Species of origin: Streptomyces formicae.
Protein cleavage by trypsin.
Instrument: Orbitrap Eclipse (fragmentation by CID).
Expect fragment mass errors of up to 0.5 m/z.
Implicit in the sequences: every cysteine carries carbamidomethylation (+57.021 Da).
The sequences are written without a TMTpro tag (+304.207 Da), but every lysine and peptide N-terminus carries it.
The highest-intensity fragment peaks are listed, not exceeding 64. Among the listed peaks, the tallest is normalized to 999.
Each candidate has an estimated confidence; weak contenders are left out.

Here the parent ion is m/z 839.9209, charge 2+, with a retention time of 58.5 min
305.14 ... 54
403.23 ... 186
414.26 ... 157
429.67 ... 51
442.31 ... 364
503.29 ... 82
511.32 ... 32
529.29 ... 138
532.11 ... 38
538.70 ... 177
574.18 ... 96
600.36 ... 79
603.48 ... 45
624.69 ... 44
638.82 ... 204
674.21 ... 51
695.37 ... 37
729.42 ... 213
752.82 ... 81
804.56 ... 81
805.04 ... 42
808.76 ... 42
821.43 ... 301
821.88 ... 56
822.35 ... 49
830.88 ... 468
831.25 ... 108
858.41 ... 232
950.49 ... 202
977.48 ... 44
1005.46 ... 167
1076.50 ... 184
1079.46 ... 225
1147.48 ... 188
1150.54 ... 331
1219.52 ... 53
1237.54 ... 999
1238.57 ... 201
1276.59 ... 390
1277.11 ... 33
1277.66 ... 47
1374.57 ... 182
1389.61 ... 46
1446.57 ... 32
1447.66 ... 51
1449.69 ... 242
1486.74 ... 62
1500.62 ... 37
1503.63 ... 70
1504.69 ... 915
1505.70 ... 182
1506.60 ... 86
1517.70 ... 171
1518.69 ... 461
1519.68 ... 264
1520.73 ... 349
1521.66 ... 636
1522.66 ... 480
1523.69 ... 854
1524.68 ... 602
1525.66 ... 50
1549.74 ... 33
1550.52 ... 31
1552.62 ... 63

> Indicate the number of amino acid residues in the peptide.
12 residues long.

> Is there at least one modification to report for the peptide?
No modifications to list.

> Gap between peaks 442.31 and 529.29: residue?
The separation is 86.98, consistent with serine (S) at residue mass 87.03.

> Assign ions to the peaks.
403.23 [y3], 414.26 [a1], 442.31 [b1], 503.29 [b6++], 511.32 [b2-H2O], 529.29 [b2], 532.11 [y4], 538.70 [b7++], 574.18 [b8++], 600.36 [b3], 603.48 [y5], 638.82 [b9++], 674.21 [y6], 695.37 [b10++], 729.42 [b4], 752.82 [b11++], 821.43 [y7], 830.88 [p-H2O++], 858.41 [b5], 950.49 [y8], 977.48 [a6], 1005.46 [b6], 1076.50 [b7], 1079.46 [y9], 1147.48 [b8], 1150.54 [y10], 1219.52 [y11-H2O], 1237.54 [y11], 1238.57 [y11 isotope], 1276.59 [b9], 1389.61 [b10], 1486.74 [b11-H2O], 1504.69 [b11], 1505.70 [b11 isotope]

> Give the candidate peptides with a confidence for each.
HSAEEFAAELDR
How sure: 99%
Next best: none close

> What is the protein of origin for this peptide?
Zinc protease (KY5_5974, A0A291QHB9), residues 83 to 94.

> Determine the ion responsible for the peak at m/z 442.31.
That peak, m/z 442.31, is b1: the first residue (H), charge 1+.

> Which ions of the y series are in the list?
y3, y4, y5, y6, y7, y8, y9, y10 and y11.

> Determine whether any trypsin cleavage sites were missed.
Missed sites: 0.